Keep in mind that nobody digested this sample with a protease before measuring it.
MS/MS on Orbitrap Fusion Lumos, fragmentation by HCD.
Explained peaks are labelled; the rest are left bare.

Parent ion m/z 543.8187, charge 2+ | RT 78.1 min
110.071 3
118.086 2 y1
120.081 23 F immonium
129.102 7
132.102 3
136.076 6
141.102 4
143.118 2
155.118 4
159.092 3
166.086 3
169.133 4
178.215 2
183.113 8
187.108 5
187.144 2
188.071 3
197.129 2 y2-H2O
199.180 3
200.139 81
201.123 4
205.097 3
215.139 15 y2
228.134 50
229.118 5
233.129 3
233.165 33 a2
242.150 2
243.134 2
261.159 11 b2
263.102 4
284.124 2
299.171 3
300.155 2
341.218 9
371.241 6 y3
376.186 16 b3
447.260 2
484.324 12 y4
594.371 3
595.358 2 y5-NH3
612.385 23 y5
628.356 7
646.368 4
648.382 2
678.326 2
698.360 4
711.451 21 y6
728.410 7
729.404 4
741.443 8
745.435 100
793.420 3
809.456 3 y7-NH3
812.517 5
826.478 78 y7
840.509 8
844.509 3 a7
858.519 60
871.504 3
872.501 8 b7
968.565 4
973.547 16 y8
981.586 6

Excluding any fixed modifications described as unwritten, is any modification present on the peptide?
No reportable modification.

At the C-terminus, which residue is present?
V = valine.

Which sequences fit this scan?
LFDVQLRPV
Reliability: almost certain, 99%
Probably mixed in: NIIPRFVQV, charge 2, m/z 543.33; its peaks: 228.134 b2, 341.218 b3, 594.371 b5, 648.382 y5, 741.443 b6, 745.435 y6, 840.509 b7, 858.519 y7, 968.565 b8